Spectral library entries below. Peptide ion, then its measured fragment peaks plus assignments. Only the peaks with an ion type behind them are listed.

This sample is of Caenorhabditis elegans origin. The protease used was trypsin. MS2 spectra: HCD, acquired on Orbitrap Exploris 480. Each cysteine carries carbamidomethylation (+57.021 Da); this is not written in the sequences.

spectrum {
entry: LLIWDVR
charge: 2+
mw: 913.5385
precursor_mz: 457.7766
Ion m/z|Int.|ion
159.09|46|W immonium
175.12|85|y1+
199.18|873|a2+
227.17|452|b2+
257.16|27|y2-NH3+
272.17|24|IW-CO internal
274.19|803|y2+
300.17|38|IW internal
344.69|58|y5++
372.18|34|y3-NH3+
389.21|133|y3+
415.20|27|IWD internal
558.27|20|y4-NH3+
575.29|594|y4+
688.37|999|y5+
801.46|215|y6+
}
How sure: 0.99

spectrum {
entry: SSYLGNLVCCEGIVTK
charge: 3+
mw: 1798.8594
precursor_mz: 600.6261
Ion m/z|Int.|ion
129.10|91|y1-H2O+
130.09|63|y1-NH3+
133.04|312|C(cam) immonium
136.08|501|Y immonium
147.08|181|a2+
147.11|144|y1+
172.07|89|GN internal
175.07|133|b2+
248.16|266|y2+
285.15|201|LGN internal
300.15|49|EGI internal
320.12|224|b3-H2O+
321.07|52|CC internal
338.13|140|b3+
347.10|57|CEG internal
347.23|155|y3+
384.22|49|GNLV internal
451.22|73|b4+
460.18|64|CEGI internal
474.72|48|y8-H2O++
483.72|203|y8++
507.13|138|CCEG internal
517.34|170|y5+
604.27|82|b6-H2O+
605.26|99|b6-NH3+
622.28|166|b6+
646.37|186|y6+
717.35|55|b7-H2O+
718.34|144|b7-NH3+
735.36|294|b7+
806.40|362|y7+
948.43|62|y8-H2O+
949.41|78|y8-NH3+
966.43|999|y8+
1065.50|161|y9+
}
How sure: 0.99

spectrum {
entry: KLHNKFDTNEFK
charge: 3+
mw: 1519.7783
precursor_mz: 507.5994
Ion m/z|Int.|ion
120.08|432|F immonium
129.10|999|y1-H2O+
130.09|226|y1-NH3+
147.11|277|y1+
242.19|84|b2+
294.18|530|y2+
302.68|94|b5-NH3++
376.22|71|b6-NH3++
493.28|75|b4+
501.92|214|precursor-NH3+++
541.27|107|b9-NH3++
571.78|75|y9++
605.80|137|b10-NH3++
614.31|163|b10++
638.31|180|y5+
640.30|343|y10++
688.34|84|y11-NH3++
696.84|204|y11++
753.34|346|y6+
900.40|247|y7+
1028.50|80|y8+
1142.54|107|y9+
}
How sure: 0.99

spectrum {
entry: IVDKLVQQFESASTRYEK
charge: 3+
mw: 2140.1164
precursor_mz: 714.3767
Ion m/z|Int.|ion
120.08|624|F immonium
129.10|336|y1-H2O+
130.09|109|y1-NH3+
147.11|279|y1+
185.16|989|a2+
213.16|433|b2+
244.13|275|DK internal
456.28|175|b4+
462.78|103|b8++
463.28|109|b8++ isotope
471.24|240|y8++
535.76|119|y9++
569.36|184|b5+
609.29|138|y10++
643.66|185|y16+++
668.43|252|b6+
676.68|234|y17+++
696.37|201|y5+
708.37|110|precursor-H2O+++
708.71|230|precursor-NH3+++
728.84|139|y12-NH3++
729.34|162|y12-NH3++ isotope
737.35|260|y12++
783.40|291|y6+
786.89|262|y13++
787.38|397|y13++ isotope
796.49|158|b7+
843.42|254|y14++
843.93|400|y14++ isotope
854.44|347|y7+
907.47|256|y15++
923.46|102|y8-H2O+
924.56|281|b8+
941.46|944|y8+
955.97|116|y16-H2O++
956.47|174|y16-NH3++
964.99|999|y16++
1014.52|271|y17++
1052.49|118|y9-H2O+
1070.51|537|y9+
1217.57|341|y10+
1345.63|145|y11+
}
How sure: 0.99